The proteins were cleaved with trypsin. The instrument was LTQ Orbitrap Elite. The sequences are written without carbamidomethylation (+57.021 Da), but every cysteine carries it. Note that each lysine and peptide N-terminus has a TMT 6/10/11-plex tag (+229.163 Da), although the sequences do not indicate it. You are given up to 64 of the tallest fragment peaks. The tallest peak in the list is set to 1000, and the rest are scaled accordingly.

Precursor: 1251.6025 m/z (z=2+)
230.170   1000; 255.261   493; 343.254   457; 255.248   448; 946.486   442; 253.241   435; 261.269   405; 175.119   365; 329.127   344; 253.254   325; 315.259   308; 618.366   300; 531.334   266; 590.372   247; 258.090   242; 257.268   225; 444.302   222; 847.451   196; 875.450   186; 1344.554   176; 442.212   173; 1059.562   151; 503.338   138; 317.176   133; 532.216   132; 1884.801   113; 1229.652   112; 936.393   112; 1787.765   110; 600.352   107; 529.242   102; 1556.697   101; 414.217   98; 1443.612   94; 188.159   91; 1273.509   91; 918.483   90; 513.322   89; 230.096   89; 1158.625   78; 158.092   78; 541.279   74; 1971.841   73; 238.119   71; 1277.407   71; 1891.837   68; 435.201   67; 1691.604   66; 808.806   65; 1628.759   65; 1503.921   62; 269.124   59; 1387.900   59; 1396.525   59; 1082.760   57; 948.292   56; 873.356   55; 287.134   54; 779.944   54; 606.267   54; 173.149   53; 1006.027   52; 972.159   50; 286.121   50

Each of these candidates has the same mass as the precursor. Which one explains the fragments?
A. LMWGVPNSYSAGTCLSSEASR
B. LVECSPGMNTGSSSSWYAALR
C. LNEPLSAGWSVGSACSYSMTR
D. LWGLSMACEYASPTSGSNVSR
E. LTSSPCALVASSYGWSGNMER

E
Match counts for b and y ions: 2 for A, 2 for B, 2 for C, 2 for D and 20 for E.

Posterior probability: 0.99
Peaks accounted for: {"158.092": "y1-NH3", "175.119": "y1", "230.096": "PC-CO internal", "230.170": "cleaved tag", "258.090": "PC internal", "287.134": "y2-NH3", "315.259": "a1", "329.127": "PCA internal", "343.254": "b1", "435.201": "y3", "442.212": "PCAL internal", "444.302": "b2", "503.338": "a3", "513.322": "b3-H2O", "531.334": "b3", "532.216": "y4-NH3", "541.279": "PCALV internal", "600.352": "b4-H2O", "606.267": "y5", "618.366": "b4", "847.451": "a6", "875.450": "b6", "918.483": "a7", "936.393": "y8", "946.486": "b7", "1059.562": "b8", "1158.625": "b9", "1229.652": "b10", "1273.509": "y11", "1344.554": "y12", "1443.612": "y13", "1556.697": "y14", "1787.765": "y16", "1884.801": "y17", "1971.841": "y18"}